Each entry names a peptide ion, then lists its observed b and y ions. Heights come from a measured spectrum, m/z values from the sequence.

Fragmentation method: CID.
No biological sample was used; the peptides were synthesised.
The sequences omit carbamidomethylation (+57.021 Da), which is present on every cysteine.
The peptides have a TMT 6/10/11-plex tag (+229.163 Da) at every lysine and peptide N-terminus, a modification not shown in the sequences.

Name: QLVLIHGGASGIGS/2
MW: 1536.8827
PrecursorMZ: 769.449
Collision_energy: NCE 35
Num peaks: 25
358.23 5 b1+
420.21 1 y5+
471.31 7 b2+
495.82 8 b7++
524.33 19 b8++
548.27 1 y7+
559.85 42 b9++
570.38 15 b3+
603.36 21 b10++
605.29 7 y8+
631.87 62 b11++
683.47 28 b4+
688.42 100 b12++
716.93 66 b13++
742.35 42 y9+
796.55 47 b5+
855.43 5 y10+
933.61 24 b6+
968.52 8 y11+
990.63 6 b7+
1047.65 3 b8+
1067.58 3 y12+
1118.69 5 b9+
1180.67 4 y13+
1205.72 1 b10+

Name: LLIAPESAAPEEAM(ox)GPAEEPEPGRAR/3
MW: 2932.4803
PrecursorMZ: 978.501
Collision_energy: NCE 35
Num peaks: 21
343.25 29 b1+
391.72 43 y7++
456.34 71 b2+
556.33 57 y5+
569.42 57 b3+
640.46 71 b4+
742.35 29 y14++
782.43 29 y7+
806.87 29 y15++
866.55 14 b6+
1024.62 14 b8+
1034.47 14 y20++
1095.66 57 b9+
1147.52 100 y22++
1183.04 86 y23++
1239.58 71 y24++
1296.12 86 y25++
1321.76 14 b11+
1380.19 29 b25++
1450.80 14 b12+
1521.84 14 b13+

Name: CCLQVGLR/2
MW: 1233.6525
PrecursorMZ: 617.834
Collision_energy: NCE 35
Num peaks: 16
175.12 8 y1+
286.68 4 y5++
288.20 2 y2+
345.22 15 y3+
390.20 23 b1+
423.24 2 y7++
444.29 17 y4+
550.23 36 b2+
572.35 52 y5+
663.32 32 b3+
685.44 20 y6+
791.37 100 b4+
845.47 44 y7+
890.44 57 b5+
947.46 60 b6+
1060.55 46 b7+

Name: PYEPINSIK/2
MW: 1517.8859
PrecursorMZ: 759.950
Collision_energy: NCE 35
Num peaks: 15
376.28 24 y1+
489.36 8 y2+
490.29 17 b2+
576.39 11 y3+
619.33 84 b3+
690.43 15 y4+
716.38 5 b4+
803.52 3 y5+
829.47 9 b5+
900.57 100 y6+
943.51 8 b6+
1029.61 11 y7+
1030.54 13 b7+
1143.62 10 b8+
1192.68 5 y8+

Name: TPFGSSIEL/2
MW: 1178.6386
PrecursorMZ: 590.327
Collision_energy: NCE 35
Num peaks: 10
261.14 26 y2+
331.22 19 b1+
461.26 7 y4+
575.34 11 b3+
605.31 4 y6+
719.39 15 b5+
806.42 15 b6+
849.44 11 y8+
919.51 100 b7+
1048.55 15 b8+